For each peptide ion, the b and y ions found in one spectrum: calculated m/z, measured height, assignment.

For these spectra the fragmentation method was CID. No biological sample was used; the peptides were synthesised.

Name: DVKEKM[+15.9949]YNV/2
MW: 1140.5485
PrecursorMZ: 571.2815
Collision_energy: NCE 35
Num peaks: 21
215.103 7 b2+
232.129 3 y2+
300.671 1 b5++
343.198 3 b3+
374.189 1 b6++
395.193 2 y3+
400.186 1 y6++
455.721 12 b7++
464.234 66 y7++
472.240 15 b4+
512.742 12 b8++
513.768 100 y8++
542.228 4 y4+
600.335 4 b5+
670.323 10 y5+
747.371 4 b6+
799.365 18 y6+
910.434 15 b7+
927.460 9 y7+
1024.477 1 b8+
1026.529 1 y8+

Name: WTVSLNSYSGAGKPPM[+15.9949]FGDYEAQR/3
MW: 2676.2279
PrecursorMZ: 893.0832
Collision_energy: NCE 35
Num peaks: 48
252.132 1 y4++
288.134 3 b2+
303.178 1 y2+
374.215 2 y3+
387.203 1 b3+
391.177 1 y6++
474.235 2 b4+
493.222 1 y8++
503.257 1 y4+
566.740 2 y9++
587.319 2 b5+
615.266 3 y10++
663.793 89 y11++
666.321 10 y5+
676.336 1 b13++
701.362 3 b6+
724.862 4 b14++
727.840 17 y12++
756.351 49 y13++
781.348 2 y6+
788.394 4 b7+
791.870 15 y14++
838.369 7 y7+
846.906 3 b16++
863.896 77 y16++
920.440 1 b17++
945.428 39 y17++
948.951 2 b18++
951.457 2 b8+
985.437 6 y8+
1006.465 4 b19++
1038.489 11 b9+
1087.996 1 b20++
1095.510 1 b10+
1132.473 3 y9+
1146.024 100 y21++
1152.518 2 b21++
1166.548 4 b11+
1188.036 6 b22++
1223.569 4 b12+
1229.526 3 y10+
1252.065 6 b23++
1326.578 15 y11+
1351.664 22 b13+
1448.717 1 b14+
1454.673 1 y12+
1511.695 1 y13+
1639.753 1 y15+

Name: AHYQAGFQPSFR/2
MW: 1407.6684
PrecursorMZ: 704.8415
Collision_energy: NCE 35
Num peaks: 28
209.103 18 b2+
322.187 6 y2+
372.167 42 b3+
388.180 5 b7++
391.203 21 y6++
409.219 8 y3+
452.209 5 b8++
455.233 4 y8++
500.225 25 b4+
506.272 85 y4+
519.262 19 y9++
544.251 11 b10++
571.262 46 b5+
600.793 18 y10++
617.786 25 b11++
628.284 45 b6+
634.331 24 y5+
669.323 38 y11++
775.352 26 b7+
781.399 26 y6+
838.421 80 y7+
903.411 59 b8+
909.458 71 y8+
1000.464 5 b9+
1037.516 56 y9+
1087.496 4 b10+
1200.580 100 y10+
1234.564 9 b11+

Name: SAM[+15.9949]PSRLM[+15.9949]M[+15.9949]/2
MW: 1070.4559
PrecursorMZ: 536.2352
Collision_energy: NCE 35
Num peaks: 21
159.076 1 b2+
166.053 8 y1+
306.112 12 b3+
313.089 6 y2+
335.157 1 y5++
380.195 4 b7++
383.683 3 y6++
403.165 2 b4+
426.173 8 y3+
453.712 16 b8++
457.201 79 y7++
490.197 4 b5+
492.719 6 y8++
582.274 2 y4+
646.298 9 b6+
669.306 4 y5+
759.382 8 b7+
766.359 100 y6+
906.417 18 b8+
913.394 2 y7+
984.431 1 y8+

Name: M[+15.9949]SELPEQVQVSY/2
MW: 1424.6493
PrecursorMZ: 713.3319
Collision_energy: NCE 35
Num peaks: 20
235.075 9 b2+
269.113 34 y2+
364.117 19 b3+
368.182 11 y3+
477.201 62 b4+
496.240 51 y4+
574.254 2 b5+
595.309 22 y5+
703.297 9 b6+
723.367 5 y6+
831.355 26 b7+
852.410 2 y7+
930.424 74 b8+
949.463 100 y8+
1058.482 28 b9+
1062.547 5 y9+
1157.551 58 b10+
1191.589 1 y10+
1244.583 6 b11+
1278.621 1 y11+

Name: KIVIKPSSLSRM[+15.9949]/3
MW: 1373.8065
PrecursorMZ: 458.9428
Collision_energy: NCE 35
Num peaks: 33
166.053 3 y1+
171.131 1 b3++
205.097 1 y3++
242.186 6 b2+
261.639 1 y4++
291.721 1 b5++
322.154 1 y2+
340.247 1 b6++
341.255 1 b3+
348.671 5 y6++
383.763 1 b7++
397.197 10 y7++
409.186 6 y3+
427.279 4 b8++
454.339 1 b4+
461.245 1 y8++
483.821 1 b9++
517.787 9 y9++
527.337 1 b10++
567.321 100 y10++
582.434 3 b5+
605.388 8 b11++
609.302 4 y5+
623.863 89 y11++
679.487 1 b6+
696.334 3 y6+
766.519 1 b7+
793.387 13 y7+
853.551 1 b8+
921.482 1 y8+
966.635 1 b9+
1034.566 1 y9+
1133.635 1 y10+

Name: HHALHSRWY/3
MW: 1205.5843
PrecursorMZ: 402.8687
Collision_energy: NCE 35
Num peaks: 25
138.066 3 b2++
182.081 13 y1+
230.127 3 b4++
262.634 1 y3++
275.125 30 b2+
298.656 37 b5++
306.150 5 y4++
342.172 25 b6++
346.162 19 b3+
368.160 6 y2+
374.680 57 y5++
420.223 7 b7++
431.222 12 y6++
459.246 45 b4+
466.741 23 y7++
513.262 31 b8++
524.262 16 y3+
535.270 100 y8++
596.305 1 b5+
611.294 67 y4+
683.337 1 b6+
748.353 12 y5+
839.438 1 b7+
861.437 5 y6+
932.474 1 y7+

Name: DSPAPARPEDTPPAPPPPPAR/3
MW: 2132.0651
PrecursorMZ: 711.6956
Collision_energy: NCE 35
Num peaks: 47
203.066 1 b2+
220.634 1 y4++
246.156 1 y2+
269.161 9 y5++
300.119 2 b3+
317.687 7 y6++
343.209 5 y3+
348.177 1 b7++
366.214 100 y7++
371.156 9 b4+
440.262 8 y4+
450.259 4 y9++
461.225 1 b9++
468.209 2 b5+
498.785 88 y10++
537.314 21 y5+
539.246 4 b6+
549.309 8 y11++
569.262 6 b11++
606.822 3 y12++
617.789 26 b12++
634.367 26 y6+
666.315 14 b13++
671.344 8 y13++
695.347 17 b7+
701.833 88 b14++
731.420 78 y7+
750.360 21 b15++
792.400 5 b8+
802.457 6 y8+
833.439 4 y16++
847.413 7 b17++
881.965 63 y17++
895.939 2 b18++
899.510 22 y9+
917.484 8 y18++
921.442 7 b9+
966.010 9 y19++
996.562 5 y10+
1009.526 1 y20++
1036.469 5 b10+
1097.610 1 y11+
1137.517 38 b11+
1212.637 1 y12+
1234.570 1 b12+
1341.680 1 y13+
1402.660 30 b14+

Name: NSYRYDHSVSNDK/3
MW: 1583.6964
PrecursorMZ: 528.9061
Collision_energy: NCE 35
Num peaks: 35
147.113 1 y1+
202.082 5 b2+
232.111 1 y4++
261.127 1 b4++
262.140 4 y2+
325.161 1 y6++
342.659 1 b5++
365.146 2 b3+
376.183 4 y3+
393.691 40 y7++
400.172 1 b6++
451.204 4 y8++
463.215 29 y4+
468.702 53 b7++
512.218 44 b8++
521.247 2 b4+
532.736 1 y9++
562.283 51 y5+
605.268 7 b10++
610.786 11 y10++
649.315 91 y6+
662.289 13 b11++
684.310 6 b5+
692.318 59 y11++
719.803 100 b12++
735.834 32 y12++
786.374 5 y7+
799.337 45 b6+
901.401 1 y8+
936.396 4 b7+
1023.428 2 b8+
1064.464 1 y9+
1122.496 1 b9+
1209.528 1 b10+
1220.565 1 y10+